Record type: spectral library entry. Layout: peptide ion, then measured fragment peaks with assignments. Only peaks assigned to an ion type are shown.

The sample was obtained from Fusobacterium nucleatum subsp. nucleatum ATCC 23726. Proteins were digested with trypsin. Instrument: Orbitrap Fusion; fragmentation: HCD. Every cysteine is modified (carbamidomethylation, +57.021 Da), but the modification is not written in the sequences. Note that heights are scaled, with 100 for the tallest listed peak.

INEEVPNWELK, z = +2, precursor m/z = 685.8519
<pre>
129.1023 90 (y1-H2O+)
147.1129 11 (y1+)
200.1397 7 (a2+)
211.1080 17 (b2-NH3+)
228.1346 32 (b2+)
260.1973 13 (y2+)
340.1507 10 (b3-NH3+)
357.1773 16 (b3+)
371.2299 8 (y3-H2O+)
389.2404 7 (y3+)
575.3202 20 (y4+)
689.3619 7 (y5+)
786.4158 100 (y6+)
885.4858 14 (y7+)
1014.5284 7 (y8+)
1143.5696 7 (y9+)
</pre>
Assignment confidence: 0.99

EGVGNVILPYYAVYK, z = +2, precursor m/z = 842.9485
<pre>
147.1130 20 (y1+)
187.0716 36 (b2+)
268.1298 29 (b3-H2O+)
271.1407 40 (internal VGN)
310.1768 33 (y2+)
325.1514 18 (b4-H2O+)
409.2455 17 (y3+)
424.1877 61 (internal PYY)
439.1946 30 (b5-H2O+)
440.1787 44 (b5-NH3+)
480.2827 32 (y4+)
495.2250 99 (internal PYYA)
538.2637 47 (b6-H2O+)
539.2511 17 (b6-NH3+)
594.2939 69 (internal PYYAV)
643.3463 25 (y5+)
789.3840 45 (y6-NH3+)
903.4628 100 (y7+)
1016.5463 44 (y8+)
1129.6298 34 (y9+)
</pre>
Assignment confidence: 0.99

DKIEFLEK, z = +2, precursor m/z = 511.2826
<pre>
102.0551 7 (imm E)
120.0809 32 (imm F)
129.1025 100 (y1-H2O+)
130.0865 22 (y1-NH3+)
147.1130 33 (y1+)
226.1191 30 (b2-H2O+)
244.1299 15 (b2+)
258.1455 36 (y2-H2O+)
276.1560 25 (y2+)
339.2036 7 (b3-H2O+)
357.2143 8 (b3+)
389.2407 14 (y3+)
390.2034 29 (internal IEF)
519.2458 5 (internal EFLE)
536.3093 18 (y4+)
647.3411 7 (y5-H2O+)
665.3522 22 (y5+)
778.4359 29 (y6+)
</pre>
Assignment confidence: 0.99

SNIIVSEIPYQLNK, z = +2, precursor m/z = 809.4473
<pre>
147.1129 6 (y1+)
174.0875 3 (a2+)
185.0559 6 (b2-NH3+)
199.1807 4 (internal II-CO)
202.0825 100 (b2+)
227.1757 4 (internal II)
228.1346 3 (internal NI)
233.1289 5 (internal PY-CO)
242.1502 3 (internal QL)
261.1239 8 (internal PY)
261.1562 8 (y2+)
287.1719 9 (a3+)
292.1295 3 (internal YQ)
298.1401 4 (b3-NH3+)
315.1669 60 (b3+)
374.2405 9 (y3+)
389.1828 35 (internal PYQ)
411.2244 5 (b4-NH3+)
428.2510 11 (b4+)
429.2353 3 (internal IVSE)
485.2736 7 (y4-NH3+)
502.2666 12 (internal IPYQ)
502.3009 6 (y4+)
616.3095 5 (internal PYQLN)
665.3635 3 (y5+)
745.3900 8 (y6-NH3+)
762.4156 54 (y6+)
875.4992 8 (y7+)
1091.5709 12 (y9+)
1190.6394 9 (y10+)
</pre>
Assignment confidence: 0.99

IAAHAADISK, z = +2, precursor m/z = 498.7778
<pre>
110.0713 57 (imm H)
129.1023 100 (y1-H2O+)
130.0863 51 (y1-NH3+)
147.1129 64 (y1+)
157.1337 14 (a2+)
185.1286 18 (b2+)
234.1452 24 (y2+)
347.2296 14 (y3+)
371.1984 29 (y7++)
490.2647 14 (precursor-NH3++)
604.3309 24 (y6+)
650.3268 18 (b7+)
</pre>
Assignment confidence: 0.98

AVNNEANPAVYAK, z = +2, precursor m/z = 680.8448
<pre>
129.1019 45 (y1-H2O+)
130.0859 20 (y1-NH3+)
136.0753 47 (imm Y)
141.1019 8 (internal PA-CO)
143.1175 90 (a2+)
147.1125 39 (y1+)
169.0968 19 (internal PA)
171.1125 37 (b2+)
212.1028 24 (internal NP)
214.1183 8 (internal VN)
218.1497 35 (y2+)
229.0929 38 (internal NN)
244.0927 15 (internal NE)
268.1654 34 (internal PAV)
283.1398 18 (internal ANP)
285.1554 14 (b3+)
315.1299 10 (internal NEA)
354.1771 25 (internal ANPA)
358.1355 22 (internal NNE)
381.2133 78 (y3+)
429.1729 11 (internal NNEA)
431.2285 10 (internal PAVY)
480.2820 27 (y4+)
502.2661 13 (internal PAVYA)
511.2156 8 (b5-NH3+)
528.2427 11 (b5+)
648.3723 100 (y6+)
762.4155 27 (y7+)
833.4531 44 (y8+)
962.4935 17 (y9+)
</pre>
Assignment confidence: 0.99